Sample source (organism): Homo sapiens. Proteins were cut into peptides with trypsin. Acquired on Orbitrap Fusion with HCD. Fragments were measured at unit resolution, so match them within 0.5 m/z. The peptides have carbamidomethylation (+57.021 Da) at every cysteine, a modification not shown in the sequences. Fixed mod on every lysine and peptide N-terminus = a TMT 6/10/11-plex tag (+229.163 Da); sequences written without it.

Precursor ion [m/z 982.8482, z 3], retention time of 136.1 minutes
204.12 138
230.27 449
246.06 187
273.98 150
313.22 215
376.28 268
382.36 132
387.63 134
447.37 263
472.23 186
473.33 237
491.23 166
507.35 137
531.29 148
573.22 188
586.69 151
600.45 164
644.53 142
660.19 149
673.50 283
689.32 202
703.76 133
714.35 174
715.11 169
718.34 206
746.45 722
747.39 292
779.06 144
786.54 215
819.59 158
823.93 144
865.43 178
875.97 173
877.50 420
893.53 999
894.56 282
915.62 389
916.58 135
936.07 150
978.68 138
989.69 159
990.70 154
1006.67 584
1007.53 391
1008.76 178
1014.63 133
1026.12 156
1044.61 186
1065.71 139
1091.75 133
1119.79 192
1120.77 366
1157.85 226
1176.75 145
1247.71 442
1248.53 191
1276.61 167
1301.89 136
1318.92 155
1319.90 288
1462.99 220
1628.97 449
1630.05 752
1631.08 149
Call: GDESQFLLQAPGSTELEELTVQVAR 99%
Molecular formula: C125[13C]4H209N32[15N]O45
Monoisotopic mass: 2945.5185 Da
Precursor mass error: +1.5 ppm
Intensity explained: 44%
Bonds covered: 14 of 24
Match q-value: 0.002
Protein's organism: Homo sapiens
Neutral mass: 2945.523 Da
Fragment assignments: y4 = 473.33; b3 = 531.29; b4-H2O = 600.45; y6 = 673.50; b5 = 746.45; b5 isotope = 747.39; y7 = 786.54; b6 = 893.53; b6 isotope = 894.56; y8 = 915.62; y8 isotope = 916.58; b7 = 1006.67; b7 isotope = 1007.53; y9 = 1044.61; b8 = 1119.79; y10 = 1157.85; b9 = 1247.71; b9 isotope = 1248.53; b22^2+ = 1301.89; b10 = 1318.92; y15 = 1628.97